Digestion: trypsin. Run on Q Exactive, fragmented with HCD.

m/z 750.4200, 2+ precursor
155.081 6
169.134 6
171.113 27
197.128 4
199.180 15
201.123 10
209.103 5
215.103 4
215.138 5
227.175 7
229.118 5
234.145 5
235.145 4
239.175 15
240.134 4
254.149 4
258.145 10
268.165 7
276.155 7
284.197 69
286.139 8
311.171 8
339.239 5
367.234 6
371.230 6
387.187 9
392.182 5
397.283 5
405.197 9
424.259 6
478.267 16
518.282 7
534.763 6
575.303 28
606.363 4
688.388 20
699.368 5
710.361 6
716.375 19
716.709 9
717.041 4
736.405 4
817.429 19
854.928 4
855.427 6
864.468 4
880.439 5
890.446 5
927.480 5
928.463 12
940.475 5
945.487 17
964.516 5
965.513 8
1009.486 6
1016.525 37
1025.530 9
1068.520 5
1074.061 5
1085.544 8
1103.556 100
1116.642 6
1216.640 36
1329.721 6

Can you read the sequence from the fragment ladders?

Precursor m/z 750.4200, charge 2+, neutral mass 1498.825 Da.

The y series is read from the C-terminus and starts from water plus a proton (19.018):
y2 276.155: +257.137 = a gap that fits E + K, or R + T (order open)
y3 405.197: +129.042 = E
y4 518.282: +113.085 = L/I
y5 575.303: +57.021 = G
y6 688.388: +113.085 = L/I
y7 817.429: +129.041 = E
y8 945.487: +128.058 = Q
y9 1016.525: +71.038 = A
y10 1103.556: +87.031 = S
y11 1216.640: +113.084 = L/I
y12 1329.721: +113.081 = L/I
Going from the last y ion to the whole peptide (MH+): 170.11 = a gap that fits A + V, or G + L/I (order open)

b ions in order from the N-terminus, measured from a proton (1.007):
b2 171.113: +170.106 = a gap that fits A + V, or G + L/I (order open)
b3 284.197: +113.084 = L/I
b4 397.283: +113.086 = L/I

That gives (170.106 Da)LLSAQELGLE(257.137 Da); these steps do not settle the rest. L stands for leucine or isoleucine, which have the same mass.

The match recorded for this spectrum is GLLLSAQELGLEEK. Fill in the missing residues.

170.106 = GL (calculated 170.106)
257.137 = EK (calculated 257.138)
The peptide's calculated mass is 1498.824 Da.

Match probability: 99%
Identified fragments: 171.11 = b2, 199.18 = internal-LL-CO, 201.12 = internal-LS, 227.18 = internal-LL, 258.15 = y2-H2O, 276.16 = y2, 284.20 = b3, 387.19 = y3-H2O, 397.28 = b4, 405.20 = y3, 518.28 = y4, 575.30 = y5, 688.39 = y6, 817.43 = y7, 927.48 = y8-H2O, 928.46 = y8-NH3, 945.49 = y8, 1016.53 = y9, 1085.54 = y10-H2O, 1103.56 = y10, 1216.64 = y11, 1329.72 = y12